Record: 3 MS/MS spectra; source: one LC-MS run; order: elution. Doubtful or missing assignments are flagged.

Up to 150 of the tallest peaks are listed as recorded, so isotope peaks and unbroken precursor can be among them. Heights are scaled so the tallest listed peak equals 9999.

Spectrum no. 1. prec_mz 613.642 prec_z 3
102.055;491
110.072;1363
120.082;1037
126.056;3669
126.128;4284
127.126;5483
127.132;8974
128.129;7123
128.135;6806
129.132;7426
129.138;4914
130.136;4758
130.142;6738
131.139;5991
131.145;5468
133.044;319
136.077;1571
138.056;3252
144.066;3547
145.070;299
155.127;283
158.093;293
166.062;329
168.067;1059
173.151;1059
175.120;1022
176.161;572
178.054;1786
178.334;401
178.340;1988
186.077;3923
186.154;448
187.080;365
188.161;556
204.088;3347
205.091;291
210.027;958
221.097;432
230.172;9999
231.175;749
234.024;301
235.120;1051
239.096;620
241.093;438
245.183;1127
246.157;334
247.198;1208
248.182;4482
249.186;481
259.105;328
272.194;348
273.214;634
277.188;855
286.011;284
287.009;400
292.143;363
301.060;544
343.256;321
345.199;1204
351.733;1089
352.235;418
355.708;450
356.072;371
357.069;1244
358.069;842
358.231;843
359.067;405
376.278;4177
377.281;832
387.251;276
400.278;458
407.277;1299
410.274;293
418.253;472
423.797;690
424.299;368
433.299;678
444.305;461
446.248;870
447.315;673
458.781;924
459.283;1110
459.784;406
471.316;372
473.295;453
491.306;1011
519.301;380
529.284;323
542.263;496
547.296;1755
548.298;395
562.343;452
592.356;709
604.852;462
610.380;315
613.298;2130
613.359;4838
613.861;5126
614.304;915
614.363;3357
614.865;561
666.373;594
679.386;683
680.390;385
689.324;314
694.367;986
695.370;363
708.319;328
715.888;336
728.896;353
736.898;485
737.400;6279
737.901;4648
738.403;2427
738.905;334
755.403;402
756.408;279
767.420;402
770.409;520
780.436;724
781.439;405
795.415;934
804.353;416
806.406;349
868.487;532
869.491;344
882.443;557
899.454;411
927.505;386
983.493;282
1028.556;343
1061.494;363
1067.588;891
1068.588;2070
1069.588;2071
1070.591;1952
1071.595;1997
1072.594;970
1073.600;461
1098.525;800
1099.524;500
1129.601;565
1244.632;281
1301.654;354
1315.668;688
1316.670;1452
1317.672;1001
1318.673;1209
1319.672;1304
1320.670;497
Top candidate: (+229.16)-DTTFTSTDK(+229.16) with O-linked sugar of composition HexNAc1Hex1 (+365.132 Da); the site is not settled
P(correct): 90%
Fragment matches: imm(F) 120.082, tag reporter 126.128, tag reporter 127.126, tag reporter 127.132, tag reporter 128.129, tag reporter 128.135, tag reporter 129.132, tag reporter 129.138, tag reporter 130.136, tag reporter 130.142, tag reporter 131.139, tag reporter 131.145, ox HexNAc fragment 138.056, ox HexNAc fragment 144.066, ox HexNAc fragment+i 145.070, ox HexNAc-2H2O 168.067, ox HexNAc-H2O 186.077, ox HexNAc-H2O+i 187.080, ox HexNAc 204.088, ox HexNAc+i 205.091, tag ion 230.172, tag ion+i 231.175, y2(2+) 246.157, b1 345.199, y1 376.278, y1+i 377.281, a2 418.253, b2 446.248, y2-18 473.295, y2 491.306, a3 519.301, b3-18 529.284, b3 547.296, b3+i 548.298, y3 592.356, a4 666.373, y4 679.386, y4+i 680.390, b4 694.367, b4+i 695.370, Y0(2+) 737.400, Y0(2+)+i 737.901, Y0(2+)+2i 738.403, Y0(2+)+3i 738.905, a5 767.420, y5 780.436, y5+i 781.439, b5 795.415, b6 882.443, y6 927.505, y7 1028.556, b8 1098.525, b8+i 1099.524, y8 1129.601

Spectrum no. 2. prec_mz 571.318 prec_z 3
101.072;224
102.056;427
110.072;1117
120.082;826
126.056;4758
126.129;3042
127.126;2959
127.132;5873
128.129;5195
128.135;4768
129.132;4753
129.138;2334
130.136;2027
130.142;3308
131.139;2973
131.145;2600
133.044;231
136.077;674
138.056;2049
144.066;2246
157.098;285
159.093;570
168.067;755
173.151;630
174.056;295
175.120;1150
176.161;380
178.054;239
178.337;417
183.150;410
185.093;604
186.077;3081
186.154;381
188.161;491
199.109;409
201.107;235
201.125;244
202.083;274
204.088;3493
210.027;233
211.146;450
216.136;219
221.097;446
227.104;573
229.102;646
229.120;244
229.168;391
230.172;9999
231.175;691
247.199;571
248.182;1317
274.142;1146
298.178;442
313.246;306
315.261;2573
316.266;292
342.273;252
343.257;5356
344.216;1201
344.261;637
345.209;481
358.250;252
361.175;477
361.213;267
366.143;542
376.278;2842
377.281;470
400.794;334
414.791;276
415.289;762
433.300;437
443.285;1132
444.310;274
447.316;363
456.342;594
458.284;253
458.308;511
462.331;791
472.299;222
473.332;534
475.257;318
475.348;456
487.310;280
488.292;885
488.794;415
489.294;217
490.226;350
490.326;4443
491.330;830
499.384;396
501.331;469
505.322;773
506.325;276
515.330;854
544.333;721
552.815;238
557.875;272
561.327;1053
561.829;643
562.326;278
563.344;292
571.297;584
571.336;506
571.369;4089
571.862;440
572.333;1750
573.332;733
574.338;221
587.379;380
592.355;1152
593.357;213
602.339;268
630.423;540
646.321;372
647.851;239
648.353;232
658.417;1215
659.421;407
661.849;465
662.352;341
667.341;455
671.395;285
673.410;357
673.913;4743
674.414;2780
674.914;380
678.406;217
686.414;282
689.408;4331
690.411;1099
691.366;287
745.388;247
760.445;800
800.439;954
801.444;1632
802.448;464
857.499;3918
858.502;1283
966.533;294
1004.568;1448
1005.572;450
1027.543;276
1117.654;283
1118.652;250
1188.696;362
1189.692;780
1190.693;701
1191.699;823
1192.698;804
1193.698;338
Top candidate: (+229.16)-LFPAPS(+365.13)EK(+229.16)
P(correct): 90%
Matched intensity: 67%
Cleavages seen: 7 of 7
Fragment matches: imm(E) 102.056, imm(F) 120.082, tag reporter 126.129, tag reporter 127.126, tag reporter 127.132, tag reporter 128.129, tag reporter 128.135, tag reporter 129.132, tag reporter 129.138, tag reporter 130.136, tag reporter 130.142, tag reporter 131.139, tag reporter 131.145, ox HexNAc fragment 138.056, ox HexNAc fragment 144.066, int. PS-28 157.098, ox HexNAc-2H2O 168.067, int. PS 185.093, ox HexNAc-H2O 186.077, ox HexNAc 204.088, tag ion 230.172, tag ion+i 231.175, a1 315.261, a1+i 316.266, b1 343.257, b1+i 344.261, y4(2+) 345.209, ox HexHexNAc 366.143, y1 376.278, y1+i 377.281, a2 462.331, y2-18 487.310, y2-17 488.292, y2-17+i 489.294, b2 490.326, b2+i 491.330, y2 505.322, y2+i 506.325, b3 587.379, y3 592.355, y3+i 593.357, a4 630.423, b4 658.417, b4+i 659.421, y4-18 671.395, Y0(2+) 673.913, Y0(2+)+i 674.414, Y0(2+)+2i 674.914, y4 689.408, y4+i 690.411, y5 760.445, y6 857.499, y6+i 858.502, y7 1004.568, y7+i 1005.572

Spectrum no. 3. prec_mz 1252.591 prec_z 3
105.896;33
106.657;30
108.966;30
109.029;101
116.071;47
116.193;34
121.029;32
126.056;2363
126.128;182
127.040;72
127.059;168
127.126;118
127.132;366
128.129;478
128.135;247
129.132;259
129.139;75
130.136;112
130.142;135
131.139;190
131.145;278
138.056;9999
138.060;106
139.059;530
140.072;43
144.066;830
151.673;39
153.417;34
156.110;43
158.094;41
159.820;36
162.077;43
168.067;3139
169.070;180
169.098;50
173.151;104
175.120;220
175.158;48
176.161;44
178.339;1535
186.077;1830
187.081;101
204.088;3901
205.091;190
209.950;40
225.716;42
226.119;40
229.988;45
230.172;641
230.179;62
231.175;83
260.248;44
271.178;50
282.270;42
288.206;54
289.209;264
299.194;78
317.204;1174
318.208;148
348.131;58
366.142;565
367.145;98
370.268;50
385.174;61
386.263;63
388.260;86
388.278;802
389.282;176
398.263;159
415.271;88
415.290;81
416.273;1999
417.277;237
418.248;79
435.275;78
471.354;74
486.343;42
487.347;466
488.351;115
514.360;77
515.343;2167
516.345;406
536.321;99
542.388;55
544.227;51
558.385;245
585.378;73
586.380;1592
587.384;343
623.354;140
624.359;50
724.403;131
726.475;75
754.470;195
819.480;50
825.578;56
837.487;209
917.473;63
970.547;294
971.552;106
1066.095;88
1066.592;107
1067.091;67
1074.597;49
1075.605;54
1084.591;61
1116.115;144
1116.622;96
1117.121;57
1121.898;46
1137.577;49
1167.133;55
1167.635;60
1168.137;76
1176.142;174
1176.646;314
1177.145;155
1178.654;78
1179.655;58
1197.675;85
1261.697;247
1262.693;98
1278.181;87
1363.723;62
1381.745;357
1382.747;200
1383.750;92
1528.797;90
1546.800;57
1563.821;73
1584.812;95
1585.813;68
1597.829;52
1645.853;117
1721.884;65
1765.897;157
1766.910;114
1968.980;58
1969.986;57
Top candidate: unidentified

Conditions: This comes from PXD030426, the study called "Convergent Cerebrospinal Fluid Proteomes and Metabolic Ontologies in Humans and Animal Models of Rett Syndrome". The study's record names Homo sapiens and Rattus norvegicus. Proteins were cut into peptides with trypsin. The fragmentation method was HCD, and the measurements were made on Orbitrap Fusion Lumos.